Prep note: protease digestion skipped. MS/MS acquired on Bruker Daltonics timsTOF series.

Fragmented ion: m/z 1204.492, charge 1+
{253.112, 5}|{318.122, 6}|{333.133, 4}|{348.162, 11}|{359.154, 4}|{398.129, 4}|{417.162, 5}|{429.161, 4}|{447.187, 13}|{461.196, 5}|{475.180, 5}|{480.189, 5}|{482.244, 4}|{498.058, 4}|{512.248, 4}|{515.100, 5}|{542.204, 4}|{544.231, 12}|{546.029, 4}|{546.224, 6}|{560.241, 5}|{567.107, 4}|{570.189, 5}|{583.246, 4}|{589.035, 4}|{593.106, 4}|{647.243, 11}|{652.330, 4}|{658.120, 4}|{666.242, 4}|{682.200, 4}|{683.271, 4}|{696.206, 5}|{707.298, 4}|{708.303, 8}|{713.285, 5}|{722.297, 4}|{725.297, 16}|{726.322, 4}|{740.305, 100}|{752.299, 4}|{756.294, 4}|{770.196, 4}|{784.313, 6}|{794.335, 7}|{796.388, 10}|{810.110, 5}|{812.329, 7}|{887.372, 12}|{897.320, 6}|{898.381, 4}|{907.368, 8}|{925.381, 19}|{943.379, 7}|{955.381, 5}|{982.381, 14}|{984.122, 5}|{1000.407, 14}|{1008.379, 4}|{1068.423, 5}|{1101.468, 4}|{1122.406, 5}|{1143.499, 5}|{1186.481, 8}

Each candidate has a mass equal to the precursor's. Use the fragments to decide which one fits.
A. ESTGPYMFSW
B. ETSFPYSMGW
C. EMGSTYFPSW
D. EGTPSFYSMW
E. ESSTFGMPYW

Choice B, ETSFPYSMGW.

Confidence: almost certain, 99%
Marked peaks: 318.12 is b3, 480.19 is y4, 544.23 is b5-H2O, 707.30 is b6-H2O, 722.30 is y6-H2O, 725.30 is b6, 740.31 is y6, 794.34 is b7-H2O, 812.33 is b7, 887.37 is y7, 925.38 is b8-H2O, 943.38 is b8, 982.38 is b9-H2O, 1000.41 is b9, 1186.48 is p-H2O